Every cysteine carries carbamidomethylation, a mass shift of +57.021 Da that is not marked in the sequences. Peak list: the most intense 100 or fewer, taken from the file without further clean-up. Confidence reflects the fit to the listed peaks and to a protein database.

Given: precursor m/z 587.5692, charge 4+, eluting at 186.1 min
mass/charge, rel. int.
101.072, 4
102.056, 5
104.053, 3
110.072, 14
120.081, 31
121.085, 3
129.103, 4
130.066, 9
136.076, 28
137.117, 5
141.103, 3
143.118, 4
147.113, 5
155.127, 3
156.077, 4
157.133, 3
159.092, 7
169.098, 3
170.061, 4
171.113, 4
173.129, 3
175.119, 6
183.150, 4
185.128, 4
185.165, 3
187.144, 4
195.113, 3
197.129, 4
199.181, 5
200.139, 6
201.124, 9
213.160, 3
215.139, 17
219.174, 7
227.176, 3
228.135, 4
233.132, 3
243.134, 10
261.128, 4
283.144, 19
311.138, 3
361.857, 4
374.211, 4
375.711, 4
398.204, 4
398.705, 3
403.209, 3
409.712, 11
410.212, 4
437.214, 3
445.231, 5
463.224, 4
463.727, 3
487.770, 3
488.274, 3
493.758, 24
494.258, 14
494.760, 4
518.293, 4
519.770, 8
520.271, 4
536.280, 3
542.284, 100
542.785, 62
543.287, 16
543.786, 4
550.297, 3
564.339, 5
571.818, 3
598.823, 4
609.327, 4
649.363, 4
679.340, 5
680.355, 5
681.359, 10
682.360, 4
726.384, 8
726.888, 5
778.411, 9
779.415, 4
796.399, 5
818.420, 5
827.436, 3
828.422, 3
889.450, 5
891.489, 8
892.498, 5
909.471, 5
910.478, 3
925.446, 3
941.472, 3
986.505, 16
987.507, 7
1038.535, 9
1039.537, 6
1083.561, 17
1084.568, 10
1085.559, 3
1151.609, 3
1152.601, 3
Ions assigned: 175.119 -> y1 +R, 518.293 -> y4 +ETL, 681.359 -> y5 +Y, 818.420 -> y6 +H, 409.712 -> y6(2+), 889.450 -> y7 +A, 445.231 -> y7(2+), 986.505 -> y8 +P, 493.758 -> y8(2+), 1083.561 -> y9 +P, 542.284 -> y9(2+), 361.857 -> y9(3+), 598.823 -> y10(2+) +L, 243.134 -> b2 +LE, 550.297 -> b5 +AVH, 679.340 -> b6 +E, 778.411 -> b7 +V, 891.489 -> b8 +L, 1038.535 -> b9 +M[Oxidation], 519.770 -> b9(2+), 1151.609 -> b10 +L, 215.139 -> a2, 141.103 -> int PA-CO, 143.118 -> int AV-CO, 169.098 -> int PA, 171.113 -> int AV, 185.165 -> int VL-CO, 195.113 -> int PP, 199.181 -> int LL-CO, 213.160 -> int VL, 227.176 -> int LL, 233.132 -> int LM[Oxidation]-CO, 261.128 -> int LM[Oxidation], 374.211 -> int LM[Oxidation]L, 403.209 -> int PPAH, 437.214 -> int EAVH, 102.056 -> immonium E, 104.053 -> immonium M, 110.072 -> immonium H, 136.076 -> immonium Y, 410.212 -> y6(2+) 13C, 494.258 -> y8(2+) 13C, 494.760 -> y8(2+) 13C2, 520.271 -> b9(2+) 13C, 542.785 -> y9(2+) 13C, 543.287 -> y9(2+) 13C2, 543.786 -> y9(2+) 13C3, 682.360 -> y5 13C, 779.415 -> b7 13C, 892.498 -> b8 13C, 987.507 -> y8 13C, 1039.537 -> b9 13C, 1084.568 -> y9 13C
Peptide: LEAVHEVLM[Oxidation]LLPPAHYETLR, 0.99
Formula: C107H171N27O30S; Monoisotopic mass: 2346.2406 Da; Bond coverage: 14 of 19; Protein's organism: Homo sapiens; Stretches of unproven order: L1-E2, A3-H5, E17-L19

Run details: The sample was obtained from Homo sapiens. Sample details: material: formalin-fixed paraffin-embedded tumor tissue; clinical group: diffuse large B-cell lymphoma; mixed: patient tumor and super-SILAC cell line standard; extract: tryptic peptides, strong anion exchange fractionation. The digesting enzyme was trypsin. Ion dissociation was performed by HCD.